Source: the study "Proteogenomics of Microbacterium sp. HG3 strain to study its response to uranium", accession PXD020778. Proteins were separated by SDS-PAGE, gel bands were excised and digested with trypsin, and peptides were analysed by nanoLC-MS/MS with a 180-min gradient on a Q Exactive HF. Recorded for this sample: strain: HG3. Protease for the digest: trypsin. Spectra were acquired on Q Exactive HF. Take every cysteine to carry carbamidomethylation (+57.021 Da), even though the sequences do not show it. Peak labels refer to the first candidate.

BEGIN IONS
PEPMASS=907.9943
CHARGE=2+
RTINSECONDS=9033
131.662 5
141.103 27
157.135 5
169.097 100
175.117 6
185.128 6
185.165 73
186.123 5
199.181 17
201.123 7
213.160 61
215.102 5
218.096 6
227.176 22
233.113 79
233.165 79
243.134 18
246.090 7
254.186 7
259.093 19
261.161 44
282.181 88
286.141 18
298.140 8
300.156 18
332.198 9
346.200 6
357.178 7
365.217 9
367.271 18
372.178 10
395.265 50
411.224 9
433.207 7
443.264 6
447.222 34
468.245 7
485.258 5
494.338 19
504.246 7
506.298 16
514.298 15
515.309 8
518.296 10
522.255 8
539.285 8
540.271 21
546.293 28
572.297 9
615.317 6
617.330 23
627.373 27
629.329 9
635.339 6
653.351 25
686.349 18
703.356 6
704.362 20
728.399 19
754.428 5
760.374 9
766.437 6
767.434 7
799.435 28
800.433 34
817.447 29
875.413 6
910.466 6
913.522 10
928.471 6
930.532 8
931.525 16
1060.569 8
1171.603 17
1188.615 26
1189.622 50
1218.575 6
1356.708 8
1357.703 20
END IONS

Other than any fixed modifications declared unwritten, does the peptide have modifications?
No, nothing to report.

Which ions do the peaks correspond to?
m/z 233.113: y2
m/z 346.200: y3
m/z 627.373: y6
m/z 261.161: b2
m/z 332.198: b3
m/z 447.222: b4
m/z 546.293: b5
m/z 617.330: b6
m/z 704.362: b7
m/z 817.447: b8
m/z 930.532: b9
m/z 1188.615: b11
m/z 1356.708: b13
m/z 215.102: y2-H2O
m/z 686.349: b7-H2O
m/z 799.435: b8-H2O
m/z 233.165: a2
m/z 518.296: a5
m/z 282.181: PAL internal
m/z 286.141: ADV internal
m/z 298.140: EPA internal
m/z 300.156: IAD internal
m/z 357.178: ADVA internal
m/z 372.178: LEE internal
m/z 395.265: PALL internal
m/z 411.224: EPAL internal
m/z 494.338: PALLV internal

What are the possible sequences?
FIADVASILEEPALLVD (confidence 99%)

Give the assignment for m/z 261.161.
Ion: b2. m/z: 261.161. Corresponds to the first 2 residues (FI), charge 1+.

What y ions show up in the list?
y2, y3 and y6.

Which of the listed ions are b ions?
b2, b3, b4, b5, b6, b7, b8, b9, b11 and b13.

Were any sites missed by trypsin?
The peptide contains none.